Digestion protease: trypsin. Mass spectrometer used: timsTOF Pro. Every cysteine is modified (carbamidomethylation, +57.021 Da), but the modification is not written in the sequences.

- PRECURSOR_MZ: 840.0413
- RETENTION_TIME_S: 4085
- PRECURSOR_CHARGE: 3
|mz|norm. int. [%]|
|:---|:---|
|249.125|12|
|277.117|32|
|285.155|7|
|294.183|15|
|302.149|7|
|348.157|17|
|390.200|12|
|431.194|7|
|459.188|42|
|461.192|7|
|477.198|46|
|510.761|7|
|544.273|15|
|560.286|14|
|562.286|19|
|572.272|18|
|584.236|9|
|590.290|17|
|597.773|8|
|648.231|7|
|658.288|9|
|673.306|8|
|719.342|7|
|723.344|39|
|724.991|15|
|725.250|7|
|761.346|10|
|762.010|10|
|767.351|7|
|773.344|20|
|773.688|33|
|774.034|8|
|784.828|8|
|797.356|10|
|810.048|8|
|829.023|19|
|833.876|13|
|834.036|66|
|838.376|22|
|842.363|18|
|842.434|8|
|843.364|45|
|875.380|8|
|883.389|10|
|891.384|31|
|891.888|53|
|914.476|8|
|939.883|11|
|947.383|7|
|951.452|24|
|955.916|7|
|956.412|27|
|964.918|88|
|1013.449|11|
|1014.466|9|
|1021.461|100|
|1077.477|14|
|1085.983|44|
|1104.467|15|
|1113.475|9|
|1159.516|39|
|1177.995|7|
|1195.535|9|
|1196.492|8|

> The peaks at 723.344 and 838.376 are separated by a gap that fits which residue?
The spacing comes out at 115.032. That corresponds to aspartate (D), residue mass 115.027.

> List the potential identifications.
EAFELFDNDKDNELDYHEFK
Match confidence: confident, 99%

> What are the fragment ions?
* 294.183 = y2
* 560.286 = y4
* 723.344 = y5
* 838.376 = y6
* 951.452 = y7
* 597.773 = y9^2+
* 719.342 = y11^2+
* 833.876 = y13^2+
* 891.384 = y14^2+
* 964.918 = y15^2+
* 1021.461 = y16^2+
* 1085.983 = y17^2+
* 1159.516 = y18^2+
* 773.344 = y18^3+
* 348.157 = b3
* 477.198 = b4
* 590.290 = b5
* 955.916 = y15-18^2+
* 956.412 = y15-17^2+
* 1077.477 = y17-17^2+
* 459.188 = b4-18
* 572.272 = b5-18
* 1104.467 = b18-17^2+
* 1177.995 = b19-17^2+
* 562.286 = a5
* 834.036 = precursor-18^3+
* 249.125 = internal-FE-28
* 277.117 = internal-FE
* 390.200 = internal-FEL
* 891.888 = y14^2+ M+1